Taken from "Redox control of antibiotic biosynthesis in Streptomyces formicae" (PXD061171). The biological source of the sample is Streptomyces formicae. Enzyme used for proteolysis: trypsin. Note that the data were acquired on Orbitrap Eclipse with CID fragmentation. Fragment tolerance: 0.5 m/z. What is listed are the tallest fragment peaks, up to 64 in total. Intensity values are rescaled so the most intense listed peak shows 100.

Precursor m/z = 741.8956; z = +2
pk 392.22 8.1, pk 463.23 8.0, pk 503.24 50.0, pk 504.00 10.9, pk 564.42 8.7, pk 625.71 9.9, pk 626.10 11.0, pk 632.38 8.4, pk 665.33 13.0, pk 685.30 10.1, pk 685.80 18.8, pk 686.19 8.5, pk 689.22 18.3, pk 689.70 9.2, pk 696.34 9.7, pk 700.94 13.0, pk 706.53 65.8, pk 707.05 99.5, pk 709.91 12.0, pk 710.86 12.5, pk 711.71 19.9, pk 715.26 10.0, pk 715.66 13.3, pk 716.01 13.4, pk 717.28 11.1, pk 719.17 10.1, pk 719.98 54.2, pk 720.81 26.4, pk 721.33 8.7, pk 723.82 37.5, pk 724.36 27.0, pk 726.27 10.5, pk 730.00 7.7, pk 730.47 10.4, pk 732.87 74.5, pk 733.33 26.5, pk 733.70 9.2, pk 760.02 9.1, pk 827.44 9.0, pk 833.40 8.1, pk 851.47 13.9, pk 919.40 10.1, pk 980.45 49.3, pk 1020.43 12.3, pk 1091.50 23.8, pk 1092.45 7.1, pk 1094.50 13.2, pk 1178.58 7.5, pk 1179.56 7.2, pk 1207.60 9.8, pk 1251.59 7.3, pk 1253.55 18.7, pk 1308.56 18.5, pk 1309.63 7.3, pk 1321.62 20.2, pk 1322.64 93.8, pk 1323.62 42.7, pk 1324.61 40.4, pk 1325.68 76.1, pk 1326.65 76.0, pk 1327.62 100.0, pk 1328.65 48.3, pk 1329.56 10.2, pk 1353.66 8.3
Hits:
1. [TMTpro]-SATTWENITR [0.99]
Mods: a TMTpro tag on the N-terminus
Formula: C58[13C]7H104N16[15N]2O21
Monoisotopic mass: 1481.7799 Da
Mass error: -2.2 ppm
Explained intensity: 23%
Backbone bonds with an ion: 9 of 9
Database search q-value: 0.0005
From protein: DUF218 domain-containing protein (KY5_0133c, A0A291Q0F4)
Protein positions: 78-87
Taxon: Streptomyces formicae
Observed mass: 1481.777 Da
Residues whose order the peaks leave open: none
Peak labels: 392.22: b1, 463.23: b2, 503.24: y4, 564.42: b3, 632.38: y5, 665.33: b4, 732.87: prec-H2O²⁺, 833.40: b5-H2O, 851.47: b5, 919.40: y7, 980.45: b6, 1020.43: y8, 1091.50: y9, 1092.45: y9 M+1, 1094.50: b7, 1207.60: b8, 1308.56: b9, 1309.63: b9 M+1